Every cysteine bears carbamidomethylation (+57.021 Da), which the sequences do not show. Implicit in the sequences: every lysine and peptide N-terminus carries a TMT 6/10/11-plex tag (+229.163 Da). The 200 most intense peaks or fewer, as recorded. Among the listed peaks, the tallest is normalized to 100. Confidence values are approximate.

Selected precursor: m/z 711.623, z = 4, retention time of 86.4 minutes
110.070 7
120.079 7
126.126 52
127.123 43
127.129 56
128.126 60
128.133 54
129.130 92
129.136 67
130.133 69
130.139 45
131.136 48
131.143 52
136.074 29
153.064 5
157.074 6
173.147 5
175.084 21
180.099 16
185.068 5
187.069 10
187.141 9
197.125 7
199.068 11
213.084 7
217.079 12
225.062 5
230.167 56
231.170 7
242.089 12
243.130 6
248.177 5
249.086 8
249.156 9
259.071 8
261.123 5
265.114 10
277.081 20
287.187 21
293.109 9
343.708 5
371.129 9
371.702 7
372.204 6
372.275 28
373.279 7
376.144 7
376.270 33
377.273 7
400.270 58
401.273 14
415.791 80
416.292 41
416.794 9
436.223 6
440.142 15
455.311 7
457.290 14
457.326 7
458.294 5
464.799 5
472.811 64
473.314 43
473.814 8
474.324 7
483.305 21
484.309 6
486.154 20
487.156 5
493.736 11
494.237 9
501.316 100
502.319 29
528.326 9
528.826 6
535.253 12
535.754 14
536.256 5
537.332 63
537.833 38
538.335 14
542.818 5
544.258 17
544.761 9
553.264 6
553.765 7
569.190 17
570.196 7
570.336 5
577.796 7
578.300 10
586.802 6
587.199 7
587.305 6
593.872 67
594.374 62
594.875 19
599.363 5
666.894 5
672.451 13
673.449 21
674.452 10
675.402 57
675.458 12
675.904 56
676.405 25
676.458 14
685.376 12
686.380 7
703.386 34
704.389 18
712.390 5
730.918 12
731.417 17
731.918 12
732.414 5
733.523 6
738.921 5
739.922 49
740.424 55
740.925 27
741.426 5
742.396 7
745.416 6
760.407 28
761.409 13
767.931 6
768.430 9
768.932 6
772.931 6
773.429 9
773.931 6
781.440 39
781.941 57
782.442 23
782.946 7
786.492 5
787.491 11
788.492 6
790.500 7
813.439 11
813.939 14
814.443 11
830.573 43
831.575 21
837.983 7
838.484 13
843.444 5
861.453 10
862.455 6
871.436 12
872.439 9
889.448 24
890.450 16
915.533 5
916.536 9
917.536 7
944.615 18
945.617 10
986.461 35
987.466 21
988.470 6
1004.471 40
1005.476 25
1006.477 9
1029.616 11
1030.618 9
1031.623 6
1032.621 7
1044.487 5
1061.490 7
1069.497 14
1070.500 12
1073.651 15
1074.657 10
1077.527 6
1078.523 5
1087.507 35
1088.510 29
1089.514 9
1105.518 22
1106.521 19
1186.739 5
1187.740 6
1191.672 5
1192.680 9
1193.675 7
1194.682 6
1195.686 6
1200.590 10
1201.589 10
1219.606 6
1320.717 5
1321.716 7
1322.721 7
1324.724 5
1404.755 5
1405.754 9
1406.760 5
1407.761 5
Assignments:
reporter ion 126.126
reporter ion 127.123
reporter ion 127.129
reporter ion 128.126
reporter ion 128.133
reporter ion 129.130
reporter ion 129.136
reporter ion 130.133
reporter ion 130.139
reporter ion 131.136
reporter ion 131.143
immonium Y 136.074
int GE 187.069
int DT-H2O 199.068
int DT 217.079
whole tag 230.167
whole tag isotope 231.170
int LE 243.130
int M(ox)E-CO 249.086
int M(ox)E-H2O 259.071
int LM(ox) 261.123
int EY-CO 265.114
int M(ox)E 277.081
b1 287.187
int EY 293.109
a2 372.275
a2 isotope 373.279
y1 376.270
y1 isotope 377.273
b2 400.270
b2 isotope 401.273
y3^2+ 415.791
y3^2+ isotope 416.292
y3^2+ 2nd isotope 416.794
int M(ox)EY 440.142
int PK 455.311
y4^2+ 472.811
y4^2+ isotope 473.314
y4^2+ 2nd isotope 473.814
b3-H2O 483.305
b3-H2O isotope 484.309
b3 501.316
b3 isotope 502.319
y5-H2O^2+ 528.326
y5-H2O^2+ isotope 528.826
y5^2+ 537.332
y5^2+ isotope 537.833
y5^2+ 2nd isotope 538.335
y6^2+ 593.872
y6^2+ isotope 594.374
y6^2+ 2nd isotope 594.875
y7-NH3^2+ 666.894
y7^2+ 675.402
y7^2+ isotope 675.904
y7^2+ 2nd isotope 676.405
b4-H2O 685.376
b4-H2O isotope 686.380
b4 703.386
b4 isotope 704.389
y8-H2O^2+ 730.918
y8-H2O^2+ isotope 731.417
y8-H2O^2+ 2nd isotope 731.918
a5 732.414
y2 733.523
y8^2+ 739.922
y8^2+ isotope 740.424
y8^2+ 2nd isotope 740.925
y8^2+ 3rd isotope 741.426
b5-H2O 742.396
b5 760.407
b5 isotope 761.409
y9-CH4SO^2+ 781.440
y9-CH4SO^2+ isotope 781.941
y9-CH4SO^2+ 2nd isotope 782.442
y9-CH4SO^2+ 3rd isotope 782.946
y9^2+ 813.439
y9^2+ isotope 813.939
y9^2+ 2nd isotope 814.443
y3 830.573
y3 isotope 831.575
a6 861.453
a6 isotope 862.455
b6-H2O 871.436
b6-H2O isotope 872.439
b6 889.448
b6 isotope 890.450
y4 944.615
y4 isotope 945.617
b7-H2O 986.461
b7-H2O isotope 987.466
b7-H2O 2nd isotope 988.470
b7 1004.471
b7 isotope 1005.476
b7 2nd isotope 1006.477
y5 1073.651
y5 isotope 1074.657
a8 1077.527
a8 isotope 1078.523
b8-H2O 1087.507
b8-H2O isotope 1088.510
b8-H2O 2nd isotope 1089.514
b8 1105.518
b8 isotope 1106.521
y6 1186.739
y6 isotope 1187.740
b9-H2O 1200.590
b9-H2O isotope 1201.589
Ranking:
1. GITW(ox)GEDTLM(ox)EYLENPKK [90%]
Mods: oxidation on W4 and oxidation on M10
Formula: C119[13C]12H206N25[15N]3O39S
Calculated monoisotopic mass: 2842.5031 Da
Matched intensity: 79%
Bonds covered: 17 of 17
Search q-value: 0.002
Observed mass: 2842.463 Da
Stretches of unproven order: none

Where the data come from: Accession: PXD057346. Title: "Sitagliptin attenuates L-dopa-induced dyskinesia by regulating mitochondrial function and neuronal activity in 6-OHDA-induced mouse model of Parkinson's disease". The origin of the sample is Mus musculus. Sample details: run type: fraction series; material: striatum; mixed conditions: vehicle + L-dopa and sitagliptin + L-dopa; fraction: fraction 01. Proteins were cut into peptides with trypsin. Acquired on Orbitrap Exploris 240 with HCD.